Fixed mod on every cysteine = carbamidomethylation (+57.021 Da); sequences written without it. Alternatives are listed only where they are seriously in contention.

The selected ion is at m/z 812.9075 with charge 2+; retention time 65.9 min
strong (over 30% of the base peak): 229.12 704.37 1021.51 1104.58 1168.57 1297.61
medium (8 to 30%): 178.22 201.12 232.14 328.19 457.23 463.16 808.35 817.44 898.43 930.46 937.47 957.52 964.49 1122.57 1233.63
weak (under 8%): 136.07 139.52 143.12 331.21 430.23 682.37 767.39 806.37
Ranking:
* DLVEFGM[Oxidation]IPEFVGR (firm)
Chemical formula: C74H113N17O22S
Calculated mass: 1623.7967 Da
Error: +2.3 ppm
Explained intensity: 81%
Bonds covered: 9 of 13
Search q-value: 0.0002
Source protein: Caseinolytic protease chaperone subunit, isoform C (ClpX, A0A0B4LID7)
Location: 521-534
Species: Drosophila melanogaster
Residues whose order the peaks leave open: D1-L2, P9-F11, G13-R14
Annotation:
| m/z | ion |
|---|---|
| 201.12 | a2 |
| 229.12 | b2 |
| 232.14 | y2 |
| 328.19 | b3 |
| 331.21 | y3 |
| 457.23 | b4 |
| 704.37 | y6 |
| 808.35 | b7 |
| 957.52 | y9-CH4SO |
| 964.49 | y8 |
| 1021.51 | y9 |
| 1104.58 | y10-CH4SO |
| 1168.57 | y10 |
| 1233.63 | y11-CH4SO |
| 1297.61 | y11 |

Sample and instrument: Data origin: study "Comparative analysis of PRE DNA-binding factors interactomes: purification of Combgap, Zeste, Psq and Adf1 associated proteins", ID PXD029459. The specimen is from Drosophila melanogaster. Conditions of this sample: strain: S2 cells; material: nuclear extract; extract: immunoprecipitation eluate. The peptides result from digestion with trypsin. The peptides were measured on Orbitrap Fusion Lumos.